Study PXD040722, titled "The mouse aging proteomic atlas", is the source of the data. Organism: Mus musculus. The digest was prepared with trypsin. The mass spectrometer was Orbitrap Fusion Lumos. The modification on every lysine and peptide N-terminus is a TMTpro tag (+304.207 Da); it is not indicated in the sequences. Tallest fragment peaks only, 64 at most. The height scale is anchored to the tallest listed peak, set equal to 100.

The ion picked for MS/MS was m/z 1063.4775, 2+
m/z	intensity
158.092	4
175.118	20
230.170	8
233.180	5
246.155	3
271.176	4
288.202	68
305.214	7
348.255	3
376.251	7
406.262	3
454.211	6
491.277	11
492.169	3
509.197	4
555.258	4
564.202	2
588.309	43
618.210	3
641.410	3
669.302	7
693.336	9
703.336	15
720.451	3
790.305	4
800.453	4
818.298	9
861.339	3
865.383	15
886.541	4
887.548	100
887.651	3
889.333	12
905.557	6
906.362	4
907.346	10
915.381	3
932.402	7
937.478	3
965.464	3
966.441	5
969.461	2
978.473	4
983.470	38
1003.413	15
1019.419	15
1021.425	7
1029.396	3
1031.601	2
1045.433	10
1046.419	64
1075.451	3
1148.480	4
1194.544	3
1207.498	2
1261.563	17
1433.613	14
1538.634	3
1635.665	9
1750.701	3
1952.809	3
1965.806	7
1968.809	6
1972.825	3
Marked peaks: 288.20 y2+, 588.31 y6+, 175.12 y1+, 1261.56 y12+, 865.38 b6+, 703.34 y7+, 1433.61 y14+, 491.28 b2+, 693.34 b4+, 1635.67 y16+, 305.21 cleaved tag, 376.25 b1+, 932.40 y9+, 271.18 y2-NH3+, 978.47 b7+, 158.09 y1-NH3+, 1148.48 y11+, 1750.70 y17+, 1194.54 b9+, 1538.63 b12+, 915.38 y9-NH3+, 348.26 a1+
Candidate peptides:
#1 ADSDGDLSENDDGAGDLR 99%
Modified residues: only the fixed ones; Chemical formula: C77[13C]7H133N23[15N]2O39; Matched intensity: 40%; Backbone bonds with an ion: 10 of 17; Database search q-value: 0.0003; Protein match: A-kinase anchor protein 8 (Akap8, Q9DBR0); Measured neutral mass: 2124.940 Da; Order taken from the database: S3-D4, G5-D6, S8-E9, N10-D11, G13-D16